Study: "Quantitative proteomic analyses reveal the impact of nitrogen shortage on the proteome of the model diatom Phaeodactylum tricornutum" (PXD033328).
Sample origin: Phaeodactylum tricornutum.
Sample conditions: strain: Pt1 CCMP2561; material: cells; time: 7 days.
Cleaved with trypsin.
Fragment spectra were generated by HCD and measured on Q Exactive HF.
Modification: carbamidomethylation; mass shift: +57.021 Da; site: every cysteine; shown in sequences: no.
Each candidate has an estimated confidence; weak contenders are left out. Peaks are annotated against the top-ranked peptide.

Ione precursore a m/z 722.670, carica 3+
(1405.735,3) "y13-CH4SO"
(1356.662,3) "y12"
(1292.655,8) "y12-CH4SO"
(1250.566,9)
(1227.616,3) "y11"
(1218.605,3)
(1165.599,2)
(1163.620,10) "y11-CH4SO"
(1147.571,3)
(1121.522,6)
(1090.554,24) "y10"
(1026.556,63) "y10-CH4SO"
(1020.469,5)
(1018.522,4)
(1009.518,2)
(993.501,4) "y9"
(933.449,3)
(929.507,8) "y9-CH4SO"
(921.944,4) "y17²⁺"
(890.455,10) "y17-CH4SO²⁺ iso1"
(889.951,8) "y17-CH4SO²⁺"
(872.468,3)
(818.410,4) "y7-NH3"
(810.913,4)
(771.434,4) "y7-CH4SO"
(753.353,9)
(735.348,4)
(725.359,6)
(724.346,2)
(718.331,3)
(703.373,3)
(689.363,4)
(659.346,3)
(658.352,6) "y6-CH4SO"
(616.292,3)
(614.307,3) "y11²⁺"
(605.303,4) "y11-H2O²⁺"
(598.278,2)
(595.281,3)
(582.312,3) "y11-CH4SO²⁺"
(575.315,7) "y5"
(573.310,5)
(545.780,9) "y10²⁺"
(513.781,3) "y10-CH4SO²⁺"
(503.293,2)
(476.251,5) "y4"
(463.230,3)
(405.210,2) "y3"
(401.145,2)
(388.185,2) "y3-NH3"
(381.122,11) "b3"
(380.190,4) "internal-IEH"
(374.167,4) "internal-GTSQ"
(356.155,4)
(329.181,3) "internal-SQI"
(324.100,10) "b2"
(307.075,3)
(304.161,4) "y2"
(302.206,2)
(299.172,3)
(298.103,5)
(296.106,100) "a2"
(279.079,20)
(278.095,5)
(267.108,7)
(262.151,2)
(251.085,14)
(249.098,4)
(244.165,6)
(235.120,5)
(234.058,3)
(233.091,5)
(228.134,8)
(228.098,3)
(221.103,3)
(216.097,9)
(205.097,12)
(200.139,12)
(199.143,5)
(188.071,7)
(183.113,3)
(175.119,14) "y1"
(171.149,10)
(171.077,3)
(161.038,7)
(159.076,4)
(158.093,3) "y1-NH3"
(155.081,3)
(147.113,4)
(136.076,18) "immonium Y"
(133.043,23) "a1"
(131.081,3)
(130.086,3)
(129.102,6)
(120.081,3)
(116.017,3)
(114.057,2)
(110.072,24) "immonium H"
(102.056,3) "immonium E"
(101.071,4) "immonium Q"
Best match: CYGTSQIEHPGTLM(+15.99)VATER
Confidence: confident, 99%
Mods: oxidation on M14 | Elemental formula: C90H144N26O32S2 | Calculated monoisotopic mass: 2164.9881 Da | Intensity explained: 59% | Cleavages seen: 11 of 18 | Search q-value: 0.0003 | Taxon: Phaeodactylum tricornutum | Neutral mass: 2164.988 Da